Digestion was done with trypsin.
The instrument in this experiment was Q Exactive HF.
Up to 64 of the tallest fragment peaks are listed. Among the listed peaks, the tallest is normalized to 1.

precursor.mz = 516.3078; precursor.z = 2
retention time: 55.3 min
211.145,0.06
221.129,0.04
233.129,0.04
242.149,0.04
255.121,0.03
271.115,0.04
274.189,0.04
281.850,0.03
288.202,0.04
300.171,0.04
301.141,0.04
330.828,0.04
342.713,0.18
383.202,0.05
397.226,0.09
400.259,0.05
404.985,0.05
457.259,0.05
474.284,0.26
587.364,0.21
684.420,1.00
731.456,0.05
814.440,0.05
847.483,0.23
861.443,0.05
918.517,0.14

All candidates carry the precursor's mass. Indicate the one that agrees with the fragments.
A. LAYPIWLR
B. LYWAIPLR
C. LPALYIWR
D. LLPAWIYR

Candidate A, LAYPIWLR.

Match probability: 0.99
Explained peaks:
* 684.420 = y5
* 474.284 = y3
* 847.483 = y6
* 587.364 = y4
* 342.713 = y5^2
* 918.517 = y7
* 397.226 = int PIW
* 211.145 = int PI
* 457.259 = y3-NH3
* 300.171 = int IW
* 288.202 = y2